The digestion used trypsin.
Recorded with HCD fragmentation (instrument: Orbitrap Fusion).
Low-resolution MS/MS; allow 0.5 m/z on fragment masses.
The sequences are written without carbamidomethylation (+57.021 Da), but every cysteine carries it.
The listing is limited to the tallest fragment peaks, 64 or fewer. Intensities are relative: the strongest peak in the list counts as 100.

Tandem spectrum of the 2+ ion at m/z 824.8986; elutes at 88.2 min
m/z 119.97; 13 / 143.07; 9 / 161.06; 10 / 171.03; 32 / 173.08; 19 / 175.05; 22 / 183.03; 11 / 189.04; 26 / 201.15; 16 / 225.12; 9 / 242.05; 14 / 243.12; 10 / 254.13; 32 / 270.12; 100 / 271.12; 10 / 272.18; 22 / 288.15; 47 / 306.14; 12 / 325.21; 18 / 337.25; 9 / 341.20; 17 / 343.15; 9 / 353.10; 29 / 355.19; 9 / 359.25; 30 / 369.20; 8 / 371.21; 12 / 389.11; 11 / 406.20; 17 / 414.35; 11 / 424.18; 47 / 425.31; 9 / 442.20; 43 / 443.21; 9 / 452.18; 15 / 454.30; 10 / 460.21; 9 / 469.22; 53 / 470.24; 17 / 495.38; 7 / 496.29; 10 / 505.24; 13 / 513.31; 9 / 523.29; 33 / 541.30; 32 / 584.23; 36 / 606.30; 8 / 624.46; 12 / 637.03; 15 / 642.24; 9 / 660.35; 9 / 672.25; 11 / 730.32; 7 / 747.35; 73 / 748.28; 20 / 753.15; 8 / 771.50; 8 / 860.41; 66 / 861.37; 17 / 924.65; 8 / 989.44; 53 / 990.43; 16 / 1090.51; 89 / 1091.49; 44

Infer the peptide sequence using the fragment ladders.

Precursor (2+) at m/z 824.8986: neutral mass 1647.783 Da.

y ladder, read from the C-terminal end, beginning with water plus a proton (19.018):
y1 175.05: +156.03 = R
y2 306.14: +131.09 = M
y3 469.22: +163.08 = Y
y4 584.23: +115.01 = D
y5 747.35: +163.12 = Y
y6 860.41: +113.06 = L/I
y7 989.44: +129.03 = E
y8 1090.51: +101.07 = T
Subtract the last y ion from the whole peptide (MH+): 558.28 = unidentified residues

b series (read from the N-terminus; start 1.007, a proton):
b2 189.04: +188.03 = possibly G + M, or S + T (order not shown)
b3 288.15: +99.11 = V
b4 359.25: +71.10 = A
b5 460.21: +100.96 = T
b7 660.35: +200.14 = possibly A + E, or L/I + S, or T + V (order not shown)

The complement of y 1090.51 lies 99.08 from b 460.21: V

Reading, N- to C-terminus: (188.03 Da)VATVTELYDYMR (unresolved stretches are given as masses). Each L may be isoleucine.

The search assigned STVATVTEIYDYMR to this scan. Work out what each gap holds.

188.03 Da is ST, whose residues add up to 188.080.
Total: 1647.781 Da calculated, 1647.783 Da from the precursor.

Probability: 99%
Annotated peaks: 161.06: a2+, 171.03: b2-H2O+, 175.05: y1+, 189.04: b2+, 270.12: b3-H2O+, 288.15: b3+, 306.14: y2+, 341.20: b4-H2O+, 359.25: b4+, 442.20: b5-H2O+, 443.21: b5-H2O+ isotope, 452.18: y3-NH3+, 460.21: b5+, 469.22: y3+, 470.24: y3+ isotope, 495.38: y7++, 541.30: b6-H2O+, 584.23: y4+, 660.35: b7+, 730.32: y5-NH3+, 747.35: y5+, 748.28: y5+ isotope, 771.50: b8-H2O+, 860.41: y6+, 861.37: y6+ isotope, 989.44: y7+, 990.43: y7+ isotope, 1090.51: y8+, 1091.49: y8+ isotope